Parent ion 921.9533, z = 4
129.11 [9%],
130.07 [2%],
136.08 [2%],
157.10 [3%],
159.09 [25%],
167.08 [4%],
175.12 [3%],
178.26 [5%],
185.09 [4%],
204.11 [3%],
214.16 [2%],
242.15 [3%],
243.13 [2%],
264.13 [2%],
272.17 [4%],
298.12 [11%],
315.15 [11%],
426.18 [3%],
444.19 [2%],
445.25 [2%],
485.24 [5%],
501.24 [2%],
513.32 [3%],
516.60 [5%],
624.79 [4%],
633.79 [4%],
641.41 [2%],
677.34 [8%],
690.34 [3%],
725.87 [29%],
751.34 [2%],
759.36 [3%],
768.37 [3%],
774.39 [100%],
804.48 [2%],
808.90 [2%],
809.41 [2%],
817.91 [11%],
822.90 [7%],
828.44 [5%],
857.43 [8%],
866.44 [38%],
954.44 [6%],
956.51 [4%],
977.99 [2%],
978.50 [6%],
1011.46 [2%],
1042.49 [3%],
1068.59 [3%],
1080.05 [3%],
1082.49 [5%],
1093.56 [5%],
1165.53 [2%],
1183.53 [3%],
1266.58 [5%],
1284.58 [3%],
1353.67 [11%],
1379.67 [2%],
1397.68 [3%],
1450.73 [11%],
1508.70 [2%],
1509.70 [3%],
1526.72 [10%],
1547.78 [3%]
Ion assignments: 136.08 [Y immonium]; 157.10 [int. PS-CO]; 159.09 [W immonium]; 167.08 [int. PS-H2O]; 175.12 [y1]; 185.09 [int. PS]; 214.16 [a3]; 242.15 [b3]; 243.13 [int. LE]; 272.17 [y2]; 315.15 [int. WQ]; 426.18 [int. EWQ-H2O]; 444.19 [int. EWQ]; 485.24 [b5]; 513.32 [y4]; 516.60 [y12+++]; 677.34 [y10++]; 725.87 [y11++]; 751.34 [b7-NH3]; 768.37 [b7]; 774.39 [y12++]; 808.90 [y13-H2O++]; 809.41 [y13-H2O++ isotope]; 817.91 [y13++]; 828.44 [y6]; 857.43 [y14-H2O++]; 866.44 [y14++]; 954.44 [b9]; 956.51 [y7]; 978.50 [y16-NH3++]; 1011.46 [b10]; 1080.05 [y17++]; 1082.49 [b11]; 1093.56 [y8]; 1165.53 [b12-H2O]; 1183.53 [b12]; 1266.58 [b13-H2O]; 1284.58 [b13]; 1353.67 [y10]; 1379.67 [b14-H2O]; 1397.68 [b14]; 1450.73 [y11]; 1508.70 [b15-H2O]; 1509.70 [b15-NH3]; 1526.72 [b15]; 1547.78 [y12]
Sequences that fit:
1) IAGENPWGEGATTLEWQLPSPPPYHQWEQLPR, secure
Monoisotopic mass: 3683.7797 Da; Bond coverage: 21 of 31; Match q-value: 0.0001; Precursor neutral mass: 3683.784 Da

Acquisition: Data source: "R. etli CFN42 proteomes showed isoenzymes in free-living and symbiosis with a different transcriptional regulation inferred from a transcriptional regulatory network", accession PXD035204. Sample organism: Rhizobium etli CFN 42. Sample conditions: strain: CFN42; material: free-living cells; setting: free-living culture; time: 6 h growth; medium: minimal medium with ammonium chloride and succinate. Peptides were produced with trypsin as the protease. Run on LTQ, fragmented with HCD.